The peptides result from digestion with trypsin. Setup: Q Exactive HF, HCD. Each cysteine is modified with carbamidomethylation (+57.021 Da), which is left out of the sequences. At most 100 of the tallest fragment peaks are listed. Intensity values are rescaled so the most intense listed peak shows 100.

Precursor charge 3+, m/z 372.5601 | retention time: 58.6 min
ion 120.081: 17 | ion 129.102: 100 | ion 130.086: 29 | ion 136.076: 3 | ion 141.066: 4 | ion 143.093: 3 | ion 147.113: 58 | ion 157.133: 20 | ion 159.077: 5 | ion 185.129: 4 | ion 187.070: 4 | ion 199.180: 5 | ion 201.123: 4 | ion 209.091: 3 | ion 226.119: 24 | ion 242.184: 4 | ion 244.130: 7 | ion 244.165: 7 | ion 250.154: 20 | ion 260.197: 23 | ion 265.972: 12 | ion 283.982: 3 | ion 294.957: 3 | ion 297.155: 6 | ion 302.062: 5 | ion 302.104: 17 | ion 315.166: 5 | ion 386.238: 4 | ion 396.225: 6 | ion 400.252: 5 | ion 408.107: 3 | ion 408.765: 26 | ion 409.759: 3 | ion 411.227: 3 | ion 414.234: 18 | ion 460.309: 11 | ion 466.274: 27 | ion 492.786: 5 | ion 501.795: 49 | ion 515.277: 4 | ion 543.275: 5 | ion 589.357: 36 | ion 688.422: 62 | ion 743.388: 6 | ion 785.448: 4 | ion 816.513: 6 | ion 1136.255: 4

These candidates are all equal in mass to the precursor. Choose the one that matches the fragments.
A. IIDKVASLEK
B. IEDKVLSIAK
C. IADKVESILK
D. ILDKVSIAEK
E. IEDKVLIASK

Answer: C, IADKVESILK.

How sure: very strong
Assignments: 129.102 y1-H2O, 130.086 y1-NH3, 147.113 y1, 157.133 a2, 159.077 internal-AD-CO, 185.129 b2, 187.070 internal-AD, 201.123 internal-SI, 242.184 y2-H2O, 244.130 internal-DK, 260.197 y2, 315.166 internal-ADK, 400.252 y7-NH3^2+, 408.765 y7^2+, 411.227 b4-NH3, 414.234 internal-ADKV, 460.309 y4, 466.274 y8^2+, 492.786 y9-H2O^2+, 501.795 y9^2+, 589.357 y5, 688.422 y6, 743.388 b7, 816.513 y7